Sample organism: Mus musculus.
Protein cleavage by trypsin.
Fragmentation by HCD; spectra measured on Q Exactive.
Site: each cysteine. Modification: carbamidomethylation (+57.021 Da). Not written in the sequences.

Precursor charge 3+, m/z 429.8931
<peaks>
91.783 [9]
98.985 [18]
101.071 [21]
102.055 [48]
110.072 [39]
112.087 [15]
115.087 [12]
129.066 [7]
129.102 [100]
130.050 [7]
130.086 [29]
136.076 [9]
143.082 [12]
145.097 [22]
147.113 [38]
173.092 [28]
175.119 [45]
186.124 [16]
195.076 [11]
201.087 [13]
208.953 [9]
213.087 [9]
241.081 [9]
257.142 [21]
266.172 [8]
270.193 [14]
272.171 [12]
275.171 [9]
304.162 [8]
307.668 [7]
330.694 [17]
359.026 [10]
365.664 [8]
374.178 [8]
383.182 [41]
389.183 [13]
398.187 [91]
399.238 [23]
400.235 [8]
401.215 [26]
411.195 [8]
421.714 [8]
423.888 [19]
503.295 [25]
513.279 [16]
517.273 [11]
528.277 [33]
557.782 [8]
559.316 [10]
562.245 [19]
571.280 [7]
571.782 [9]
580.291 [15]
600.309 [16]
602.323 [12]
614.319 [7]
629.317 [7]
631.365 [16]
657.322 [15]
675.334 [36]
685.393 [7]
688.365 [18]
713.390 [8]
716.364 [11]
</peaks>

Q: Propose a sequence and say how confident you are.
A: RLEEEQAREK
Assignment confidence: 0.99
Runners-up: -

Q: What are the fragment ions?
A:
* 101.071 = imm. Q
* 102.055 = imm. E
* 112.087 = imm. R-NH3
* 129.102 = y1-H2O
* 130.086 = y1-NH3
* 147.113 = y1
* 270.193 = b2
* 307.668 = y5-NH3 2+
* 399.238 = b3
* 423.888 = precursor-H2O 3+
* 503.295 = y4
* 528.277 = b4
* 571.280 = b9 2+
* 571.782 = b9 2+ isotope
* 614.319 = y5-NH3
* 657.322 = b5

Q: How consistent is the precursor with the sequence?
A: The deviation from the calculated m/z of 429.8932 is -0.3 ppm.

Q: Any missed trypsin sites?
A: The enzyme failed to cut after R1 and R8, giving a count of 2.

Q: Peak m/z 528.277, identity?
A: The identity of the m/z 528.277 peak is b4: the first 4 residues (RLEE), charge 1+.